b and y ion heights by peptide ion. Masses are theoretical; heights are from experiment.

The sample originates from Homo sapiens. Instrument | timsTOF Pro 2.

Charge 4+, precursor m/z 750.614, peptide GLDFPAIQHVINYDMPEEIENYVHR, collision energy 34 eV
mz=286.140, h=687, ann=b3
mz=312.178, h=464, ann=y2
mz=344.680, h=352, ann=y5++
mz=409.201, h=324, ann=y6++
mz=411.246, h=296, ann=y3
mz=433.208, h=408, ann=b4
mz=465.743, h=458, ann=y7++
mz=530.261, h=285, ann=b5
mz=530.265, h=212, ann=y8++
mz=574.310, h=274, ann=y4
mz=594.786, h=436, ann=y9++
mz=601.298, h=123, ann=b6
mz=643.312, h=1000, ann=y10++
mz=688.353, h=240, ann=y5
mz=708.832, h=296, ann=y11++
mz=714.382, h=123, ann=b7
mz=766.346, h=291, ann=y12++
mz=792.396, h=61, ann=b14++
mz=817.395, h=268, ann=y6
mz=847.878, h=251, ann=y13++
mz=904.899, h=313, ann=y14++
mz=906.443, h=229, ann=b16++
mz=930.479, h=190, ann=y7
mz=961.441, h=246, ann=y15++
mz=1059.522, h=302, ann=y8
mz=1078.568, h=162, ann=b10
mz=1079.505, h=224, ann=y17++
mz=1188.564, h=56, ann=y9
mz=1200.076, h=402, ann=y19++
mz=1235.595, h=346, ann=y20++
mz=1285.617, h=251, ann=y10
mz=1416.658, h=56, ann=y11

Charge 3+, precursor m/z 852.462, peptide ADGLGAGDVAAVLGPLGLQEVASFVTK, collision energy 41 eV
mz=244.093, h=651, ann=b3
mz=248.160, h=742, ann=y2
mz=347.229, h=909, ann=y3
mz=357.177, h=682, ann=b4
mz=414.198, h=606, ann=b5
mz=485.235, h=545, ann=b6
mz=494.297, h=575, ann=y4
mz=504.772, h=742, ann=y9++
mz=561.314, h=591, ann=y10++
mz=581.329, h=924, ann=y5
mz=646.366, h=985, ann=y12++
mz=652.366, h=621, ann=y6
mz=657.284, h=682, ann=b8
mz=694.893, h=1000, ann=y13++
mz=723.404, h=621, ann=y14++
mz=751.435, h=970, ann=y7
mz=756.352, h=636, ann=b9
mz=779.946, h=833, ann=y15++
mz=827.389, h=772, ann=b10
mz=880.477, h=318, ann=y8
mz=898.427, h=197, ann=b11
mz=900.517, h=303, ann=y18++
mz=997.495, h=379, ann=b12
mz=1008.536, h=515, ann=y9
mz=1110.579, h=318, ann=b13
mz=1121.620, h=197, ann=y10
mz=1167.600, h=379, ann=b14
mz=1178.642, h=500, ann=y11
mz=1445.800, h=182, ann=y14

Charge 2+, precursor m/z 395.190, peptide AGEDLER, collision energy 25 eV
mz=304.162, h=362, ann=y2
mz=373.135, h=362, ann=b4
mz=417.246, h=609, ann=y3
mz=532.273, h=609, ann=y4
mz=661.315, h=1000, ann=y5
mz=718.337, h=949, ann=y6

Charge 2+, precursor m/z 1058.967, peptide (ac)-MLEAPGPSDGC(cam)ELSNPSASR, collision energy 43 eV
mz=287.142, h=420, ann=b2
mz=416.185, h=457, ann=b3
mz=487.222, h=1000, ann=b4
mz=517.273, h=529, ann=y5
mz=584.275, h=312, ann=b5
mz=631.316, h=167, ann=y6
mz=641.296, h=348, ann=b6
mz=718.348, h=159, ann=y7
mz=831.432, h=167, ann=y8
mz=960.474, h=152, ann=y9
mz=1292.554, h=181, ann=y12

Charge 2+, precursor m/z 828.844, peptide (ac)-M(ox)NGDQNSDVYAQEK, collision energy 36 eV
mz=276.155, h=471, ann=y2
mz=304.096, h=682, ann=b2
mz=361.118, h=753, ann=b3
mz=404.214, h=635, ann=y3
mz=475.251, h=565, ann=y4
mz=476.145, h=388, ann=b4
mz=604.203, h=118, ann=b5
mz=638.314, h=1000, ann=y5
mz=718.246, h=459, ann=b6
mz=737.383, h=153, ann=y6
mz=805.278, h=494, ann=b7
mz=852.410, h=306, ann=y7
mz=920.305, h=294, ann=b8
mz=939.442, h=518, ann=y8
mz=1019.373, h=259, ann=b9
mz=1053.485, h=400, ann=y9
mz=1181.543, h=518, ann=y10
mz=1182.437, h=271, ann=b10
mz=1296.570, h=259, ann=y11
mz=1353.592, h=588, ann=y12

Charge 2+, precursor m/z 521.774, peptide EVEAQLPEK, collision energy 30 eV
mz=229.118, h=37, ann=b2
mz=276.155, h=121, ann=y2
mz=373.208, h=1000, ann=y3
mz=429.198, h=174, ann=b4
mz=486.292, h=543, ann=y4
mz=557.257, h=111, ann=b5
mz=614.351, h=178, ann=y5
mz=685.388, h=383, ann=y6
mz=814.430, h=322, ann=y7
mz=913.499, h=164, ann=y8

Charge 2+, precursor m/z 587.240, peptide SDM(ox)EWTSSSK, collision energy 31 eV
mz=234.145, h=1000, ann=y2
mz=408.209, h=535, ann=y4
mz=509.257, h=155, ann=y5
mz=695.336, h=451, ann=y6
mz=824.378, h=324, ann=y7
mz=971.414, h=338, ann=y8

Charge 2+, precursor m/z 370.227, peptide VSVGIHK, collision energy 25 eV
mz=284.172, h=420, ann=y2
mz=397.256, h=880, ann=y3
mz=454.277, h=500, ann=y4
mz=553.346, h=1000, ann=y5
mz=593.341, h=460, ann=b6
mz=640.378, h=580, ann=y6

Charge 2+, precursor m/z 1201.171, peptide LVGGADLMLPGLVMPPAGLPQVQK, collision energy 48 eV
mz=374.240, h=116, ann=y3
mz=513.267, h=537, ann=b6
mz=599.351, h=905, ann=y5
mz=626.351, h=389, ann=b7
mz=712.435, h=116, ann=y6
mz=757.391, h=495, ann=b8
mz=769.457, h=568, ann=y7
mz=840.494, h=274, ann=y8
mz=870.475, h=1000, ann=b9
mz=937.547, h=221, ann=y9
mz=1024.550, h=105, ann=b11
mz=1034.599, h=495, ann=y10
mz=1264.708, h=232, ann=y12
mz=1531.866, h=116, ann=y15